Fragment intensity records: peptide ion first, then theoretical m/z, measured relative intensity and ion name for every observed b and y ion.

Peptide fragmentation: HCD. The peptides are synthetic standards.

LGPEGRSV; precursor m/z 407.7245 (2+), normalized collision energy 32
118.086|30 = y1
171.113|80 = b2
205.118|20 = y2
322.672|999 = y6^2
351.182|100 = y7^2
361.219|10 = y3
418.241|569 = y4
547.283|879 = y5
644.336|350 = y6
701.358|769 = y7

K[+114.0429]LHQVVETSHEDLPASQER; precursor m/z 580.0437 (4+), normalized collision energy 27
175.119|50 = y1
260.130|60 = y4^2
304.162|70 = y2
311.177|100 = b4^2
344.175|809 = y6^2
356.229|30 = b2
360.711|200 = b5^2
410.245|120 = b6^2
425.226|20 = b10^3
432.220|140 = y3
468.241|40 = b11^3
474.767|50 = b7^2
493.288|90 = b3
506.583|350 = b12^3
519.252|679 = y4
544.278|80 = b13^3
566.276|40 = y15^3
576.629|40 = b14^3
590.289|509 = y5
591.281|210 = y10^2
621.347|60 = b4
629.318|40 = b16^3
634.797|50 = y11^2
637.336|40 = b10^2
654.649|100 = y17^3
685.321|120 = y12^2
687.342|849 = y6
692.343|30 = y18^3
701.857|40 = b11^2
720.415|80 = b5
749.842|390 = y13^2
759.371|869 = b12^2
799.376|330 = y14^2
815.913|999 = b13^2
819.484|30 = b6
848.910|80 = y15^2
864.439|20 = b14^2
899.958|80 = b15^2
912.940|20 = y16^2
915.453|120 = y8
1044.496|70 = y9

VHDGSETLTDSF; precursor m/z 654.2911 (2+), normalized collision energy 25
166.086|729 = y1
237.135|140 = b2
253.118|999 = y2
352.162|60 = b3
363.656|40 = b7^2
368.145|190 = y3
409.183|20 = b4
420.198|130 = b8^2
469.193|240 = y4
470.722|260 = b9^2
496.215|60 = b5
528.236|290 = b10^2
571.752|579 = b11^2
582.277|90 = y5
625.258|280 = b6
683.325|60 = y6
726.305|519 = b7
839.389|949 = b8
940.437|509 = b9
956.421|10 = y9
1055.464|829 = b10
1142.496|360 = b11

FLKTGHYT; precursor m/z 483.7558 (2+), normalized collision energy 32
261.160|200 = b2
283.129|220 = y2
342.695|140 = b6^2
353.680|200 = y6^2
410.222|410 = y7^2
420.188|120 = y3
424.227|490 = b7^2
477.209|200 = y4
578.257|470 = y5
684.383|470 = b6
706.352|999 = y6
819.436|240 = y7

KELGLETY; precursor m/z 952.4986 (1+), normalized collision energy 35
182.081|390 = y1
258.145|669 = b2
283.129|460 = y2
371.229|999 = b3
412.171|90 = y3
428.250|609 = b4
525.255|10 = y4
541.334|969 = b5
582.277|20 = y5
670.377|729 = b6
695.361|140 = y6
771.425|330 = b7
824.404|20 = y7

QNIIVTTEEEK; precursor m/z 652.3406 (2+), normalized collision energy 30
147.113|200 = y1
243.109|350 = b2
276.155|100 = y2
356.193|310 = b3
405.198|120 = y3
469.277|40 = b4
534.241|130 = y4
635.288|210 = y5
736.336|839 = y6
835.404|999 = y7
948.488|749 = y8
1061.573|330 = y9

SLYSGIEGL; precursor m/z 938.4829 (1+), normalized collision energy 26
132.102|30 = y1
189.123|20 = y2
201.123|120 = b2
318.166|320 = y3
364.187|250 = b3
431.250|150 = y4
451.219|190 = b4
488.271|190 = y5
508.240|789 = b5
575.304|779 = y6
621.324|999 = b6
738.367|559 = y7
750.367|769 = b7
807.388|300 = b8

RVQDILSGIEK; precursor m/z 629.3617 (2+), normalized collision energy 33
147.113|559 = y1
256.177|20 = b2
276.155|509 = y2
306.677|40 = b5^2
363.219|70 = b6^2
384.235|50 = b3
389.239|70 = y3
406.735|40 = b7^2
435.246|20 = b8^2
446.261|140 = y4
499.262|589 = b4
533.293|190 = y5
612.346|460 = b5
646.377|70 = y6
725.430|290 = b6
759.461|110 = y7
812.462|160 = b7
869.484|999 = b8
874.488|20 = y8
982.568|450 = b9
1002.547|10 = y9
1101.615|20 = y10
1111.611|360 = b10

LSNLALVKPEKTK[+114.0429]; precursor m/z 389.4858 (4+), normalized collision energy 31
201.123|150 = b2
261.156|130 = y1
315.166|310 = b3
358.701|100 = y5^2
362.203|120 = y2
398.580|50 = b11^3
422.748|310 = y6^2
428.250|120 = b4
472.282|70 = y7^2
490.298|100 = y3
499.287|70 = b5
528.824|220 = y8^2
564.343|450 = y9^2
597.366|20 = b11^2
612.372|20 = b6
619.341|50 = y4
620.885|160 = y10^2
677.906|20 = y11^2
716.394|999 = y5
844.489|190 = y6
943.557|70 = y7

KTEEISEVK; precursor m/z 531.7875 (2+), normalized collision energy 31
147.113|527 = y1
230.150|111 = b2
246.181|694 = y2
359.193|28 = b3
375.224|55 = y3
462.256|194 = y4
488.235|55 = b4
575.340|139 = y5
601.319|111 = b5
688.351|55 = b6
704.383|166 = y6
817.394|444 = b7
833.425|583 = y7
916.462|333 = b8
934.473|999 = y8

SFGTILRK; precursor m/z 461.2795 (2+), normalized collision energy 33
147.113|30 = y1
235.108|140 = b2
265.195|20 = y4^2
292.129|40 = b3
303.214|40 = y2
315.719|20 = y5^2
344.229|80 = y6^2
393.177|10 = b4
416.298|110 = y3
417.763|80 = y7^2
529.382|140 = y4
630.430|130 = y5
687.451|999 = y6
834.520|30 = y7

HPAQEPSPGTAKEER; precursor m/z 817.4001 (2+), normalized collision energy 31
175.119|130 = y1
235.119|999 = b2
304.162|150 = y2
306.156|60 = b3
433.204|30 = y3
434.215|60 = b4
444.233|20 = y8^2
536.275|70 = y10^2
561.299|30 = y4
563.257|140 = b5
632.336|30 = y5
664.826|50 = y12^2
700.344|200 = y13^2
748.871|929 = y14^2
887.458|120 = y8
974.490|40 = y9
1071.543|749 = y10
1200.585|120 = y11
1201.596|70 = b12
1328.644|280 = y12
1399.681|739 = y13
1459.681|40 = b14
1496.734|90 = y14

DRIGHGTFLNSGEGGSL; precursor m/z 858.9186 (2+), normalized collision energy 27
110.071|25 = imm. H
132.102|76 = y1
219.134|278 = y2
272.135|164 = b2
333.177|89 = y4
385.219|190 = b3
442.241|177 = b4
442.722|63 = b8^2
462.219|101 = y5
499.264|101 = b9^2
519.241|202 = y6
556.286|303 = b10^2
579.300|632 = b5
599.802|190 = b11^2
606.273|253 = y7
628.313|228 = b12^2
636.321|177 = b6
692.834|999 = b13^2
720.316|253 = y8
721.345|708 = b14^2
737.369|278 = b7
749.855|759 = b15^2
793.371|885 = b16^2
833.400|177 = y9
884.437|354 = b8
980.468|89 = y10
997.521|645 = b9
1111.564|417 = b10
1198.596|114 = b11
1255.618|89 = b12
1384.660|63 = b13

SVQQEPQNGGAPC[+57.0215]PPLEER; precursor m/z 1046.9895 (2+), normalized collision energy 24
175.119|57 = y1
187.108|43 = b2
304.162|100 = y2
315.166|114 = b3
433.204|71 = y3
443.225|100 = b4
546.288|29 = y4
572.267|500 = b5
643.341|71 = y5
669.320|29 = b6
740.394|728 = y6
761.359|485 = y14^2
797.379|29 = b7
825.881|71 = y15^2
889.910|128 = y16^2
900.424|29 = y7
911.422|57 = b8
953.939|157 = y17^2
968.443|57 = b9
997.477|999 = y8
1025.465|43 = b10
1068.514|100 = y9
1096.502|328 = b11
1125.536|100 = y10
1182.557|185 = y11
1296.600|114 = y12
1353.585|200 = b13
1424.659|14 = y13
1521.711|985 = y14
1650.754|100 = y15
1660.775|29 = b16
1778.813|29 = y16
1918.860|14 = b18